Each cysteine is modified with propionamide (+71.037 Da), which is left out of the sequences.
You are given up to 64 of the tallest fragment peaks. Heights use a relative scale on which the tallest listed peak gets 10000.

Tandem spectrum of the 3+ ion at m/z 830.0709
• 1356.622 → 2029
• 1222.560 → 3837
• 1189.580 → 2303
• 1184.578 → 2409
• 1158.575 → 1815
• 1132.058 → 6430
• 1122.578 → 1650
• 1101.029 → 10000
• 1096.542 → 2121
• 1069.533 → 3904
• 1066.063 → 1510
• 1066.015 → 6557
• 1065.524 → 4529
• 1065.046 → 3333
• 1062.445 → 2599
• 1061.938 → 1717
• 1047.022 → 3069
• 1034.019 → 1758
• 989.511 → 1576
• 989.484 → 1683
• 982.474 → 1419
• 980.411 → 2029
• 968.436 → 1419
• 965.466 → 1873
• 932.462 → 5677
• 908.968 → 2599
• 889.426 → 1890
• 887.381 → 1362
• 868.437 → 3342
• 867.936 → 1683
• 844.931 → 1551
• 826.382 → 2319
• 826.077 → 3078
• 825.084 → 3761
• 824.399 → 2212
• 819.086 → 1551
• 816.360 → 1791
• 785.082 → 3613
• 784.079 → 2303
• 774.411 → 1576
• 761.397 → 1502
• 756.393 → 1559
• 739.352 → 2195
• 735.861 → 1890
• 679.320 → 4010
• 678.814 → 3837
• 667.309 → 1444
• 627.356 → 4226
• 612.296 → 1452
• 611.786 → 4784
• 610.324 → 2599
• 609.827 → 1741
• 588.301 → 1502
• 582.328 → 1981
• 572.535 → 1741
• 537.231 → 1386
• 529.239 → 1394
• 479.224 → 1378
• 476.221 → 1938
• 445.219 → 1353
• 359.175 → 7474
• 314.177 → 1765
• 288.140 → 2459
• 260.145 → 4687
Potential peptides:
1. CLAAEDVVFIGPDTHAIQAM[+15.9949]GDK 90%
Modifications: oxidation on M20 | Mass error: +5.4 ppm | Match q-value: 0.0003 | Species: Homo sapiens | Precursor neutral mass: 2487.191 Da
Peak labels:
260.15: a2
288.14: b2
359.18: b3
537.23: y5
678.81: y13²⁺
679.32: y13²⁺ isotope
824.40: p-NH3³⁺
965.47: y18²⁺
1065.52: y20²⁺
1101.03: y21²⁺
1189.58: b11
1356.62: y13

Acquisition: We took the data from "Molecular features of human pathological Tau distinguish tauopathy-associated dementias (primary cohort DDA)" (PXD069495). The sample under study is from Homo sapiens. Sample conditions: material: cerebral cortex; clinical group: Alzheimer disease; extract: sarkosyl-insoluble fraction. enzyme=trypsin. Spectra from timsTOF Pro.